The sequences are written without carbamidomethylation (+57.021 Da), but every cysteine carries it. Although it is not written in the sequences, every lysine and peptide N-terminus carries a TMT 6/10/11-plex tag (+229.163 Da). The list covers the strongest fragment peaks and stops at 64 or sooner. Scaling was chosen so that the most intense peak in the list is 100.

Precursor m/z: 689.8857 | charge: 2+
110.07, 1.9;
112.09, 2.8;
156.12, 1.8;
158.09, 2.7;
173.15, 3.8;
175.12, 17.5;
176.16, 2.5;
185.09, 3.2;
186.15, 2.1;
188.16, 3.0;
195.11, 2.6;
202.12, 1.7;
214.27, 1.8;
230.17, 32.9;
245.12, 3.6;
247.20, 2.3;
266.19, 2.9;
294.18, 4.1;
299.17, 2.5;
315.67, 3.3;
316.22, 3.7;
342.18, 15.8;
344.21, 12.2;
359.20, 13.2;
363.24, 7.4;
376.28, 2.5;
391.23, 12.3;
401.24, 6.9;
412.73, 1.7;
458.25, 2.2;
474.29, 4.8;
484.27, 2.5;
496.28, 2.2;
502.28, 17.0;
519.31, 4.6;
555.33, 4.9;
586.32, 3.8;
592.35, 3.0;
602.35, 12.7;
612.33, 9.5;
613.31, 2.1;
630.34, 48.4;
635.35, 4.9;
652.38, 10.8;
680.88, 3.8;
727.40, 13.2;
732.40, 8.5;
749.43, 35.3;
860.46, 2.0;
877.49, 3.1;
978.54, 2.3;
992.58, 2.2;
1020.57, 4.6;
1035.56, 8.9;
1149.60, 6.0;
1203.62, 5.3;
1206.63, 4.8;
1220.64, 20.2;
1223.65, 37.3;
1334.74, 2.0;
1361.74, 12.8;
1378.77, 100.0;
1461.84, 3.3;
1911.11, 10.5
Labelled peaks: y1 +R (175.12), y3 +PS (359.20), y5 +PV (555.33), y6 +P (652.38), y7 +P (749.43), y8 +Q (877.49), y9 +T (978.54), y10 +G (1035.56), b1 +N (344.21), b2 +G (401.24), b3 +T (502.28), b4 +Q (630.34), b5 +P (727.40), b8 +PPV (1020.57), y1-NH3 (158.09), y2-NH3 (245.12), y3-NH3 (342.18), y6-NH3 (635.35), y7-NH3 (732.40), y8-NH3 (860.46), b3-H2O (484.27), b4-H2O (612.33), b4-NH3 (613.31), a1 (316.22), a3 (474.29), a4 (602.35), a8 (992.58), precursor-H2O 2+ (680.88), precursor (1378.77), internal PS (185.09), internal PP (195.11), internal PPV (294.18), internal PPPV (391.23), imm(R-NH3) (112.09), tag ion (230.17)
Candidate: NGTQPPPVPSR, probability 0.99
Modified residues: only the fixed ones | Precursor error: +0.1 ppm | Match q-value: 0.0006 | Source protein: PTB domain-containing engulfment adapter protein 1 (GULP1, Q9UBP9) | Position in protein: 235-245 | Protein's organism: Homo sapiens | Measured neutral mass: 1377.757 Da

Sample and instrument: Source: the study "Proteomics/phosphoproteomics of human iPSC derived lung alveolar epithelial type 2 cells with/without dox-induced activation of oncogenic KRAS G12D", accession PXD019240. Organism(s): Homo sapiens. Experimental condition: strain: iPSC line with NKX2-1 GFP and SFTPC tdTomato reporters; material: iPSC-derived alveolar epithelial type 2 cells; genotype: doxycycline-inducible KRAS G12D in AAVS1; extract: whole proteome; tmt mix: doxycycline vs vehicle. The sample was digested using trypsin. Run on Q Exactive HF-X. The peak lists were processed by MaxQuant, which moves fragments of known charge to their 1+ m/z.